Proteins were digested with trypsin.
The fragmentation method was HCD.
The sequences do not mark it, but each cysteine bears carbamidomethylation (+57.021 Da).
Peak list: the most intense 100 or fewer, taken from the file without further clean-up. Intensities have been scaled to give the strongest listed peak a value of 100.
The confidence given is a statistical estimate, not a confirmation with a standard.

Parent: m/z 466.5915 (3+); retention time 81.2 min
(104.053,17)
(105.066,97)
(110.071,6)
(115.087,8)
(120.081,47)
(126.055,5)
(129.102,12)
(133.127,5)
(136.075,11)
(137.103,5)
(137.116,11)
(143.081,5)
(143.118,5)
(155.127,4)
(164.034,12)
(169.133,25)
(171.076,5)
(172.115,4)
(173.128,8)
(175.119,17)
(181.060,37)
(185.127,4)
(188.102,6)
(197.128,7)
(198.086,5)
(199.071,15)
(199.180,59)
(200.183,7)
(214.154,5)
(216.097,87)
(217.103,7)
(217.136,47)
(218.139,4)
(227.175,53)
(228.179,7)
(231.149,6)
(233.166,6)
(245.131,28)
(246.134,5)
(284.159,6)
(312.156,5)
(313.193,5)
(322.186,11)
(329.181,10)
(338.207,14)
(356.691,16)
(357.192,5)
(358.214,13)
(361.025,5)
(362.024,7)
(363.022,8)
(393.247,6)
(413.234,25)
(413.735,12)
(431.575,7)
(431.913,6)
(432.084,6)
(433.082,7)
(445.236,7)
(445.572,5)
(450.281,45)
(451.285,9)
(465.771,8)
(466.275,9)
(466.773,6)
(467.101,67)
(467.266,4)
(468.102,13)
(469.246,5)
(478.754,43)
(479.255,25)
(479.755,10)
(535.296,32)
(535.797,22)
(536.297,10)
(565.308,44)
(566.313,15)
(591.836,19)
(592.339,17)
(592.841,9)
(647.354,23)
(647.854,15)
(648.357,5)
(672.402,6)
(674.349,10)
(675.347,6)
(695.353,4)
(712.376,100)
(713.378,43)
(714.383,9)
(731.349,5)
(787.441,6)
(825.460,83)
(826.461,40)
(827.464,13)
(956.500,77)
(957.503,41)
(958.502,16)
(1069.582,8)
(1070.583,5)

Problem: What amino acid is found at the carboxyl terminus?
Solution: Arginine, R.

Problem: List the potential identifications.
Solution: SQLLMLFDKFR [confident, 99%]

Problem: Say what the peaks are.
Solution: 712.376 y5; 216.097 b2; 825.460 y6; 956.500 y7; 199.180 internal LL-28; 227.175 internal LL; 217.136 internal LM-28; 120.081 imm. F; 450.281 y3; 565.308 y4; 478.754 y7(2+); 713.378 y5 iso1; 957.503 y7 iso1; 826.461 y6 iso1; 535.296 y8(2+); 245.131 internal LM; 479.255 y7(2+) iso1; 413.234 y6(2+); 647.354 y10-17(2+); 535.797 y8(2+) iso1; 591.836 y9(2+); 104.053 imm. M; 175.119 y1; 592.339 y9(2+) iso1; 356.691 y5(2+); 958.502 y7 iso2; 199.071 b2-17; 647.854 y10-17(2+) iso1; 566.313 y4 iso1; 358.214 internal LLM; 827.464 y6 iso2; 413.735 y6(2+) iso1; 322.186 y2; 536.297 y8(2+) iso2; 479.755 y7(2+) iso2; 329.181 b3; 714.383 y5 iso2; 451.285 y3 iso1; 592.841 y9(2+) iso2; 1069.582 y8; 228.179 internal LL iso1; 217.103 b2 iso1; 200.183 internal LL-28 iso1; 188.102 a2; 357.192 y5(2+) iso1; 1070.583 y8 iso1; 198.086 b2-18; 246.134 internal LM iso1; 648.357 y10-17(2+) iso2; 312.156 b3-17; 218.139 internal LM-28 iso1; 695.353 y5-17

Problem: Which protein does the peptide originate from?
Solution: GATOR1 complex protein NPRL3 (NPRL3, Q12980), residues 538 to 548.

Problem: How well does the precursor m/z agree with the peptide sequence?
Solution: With a calculated m/z of 466.5918, the error comes to -0.7 ppm.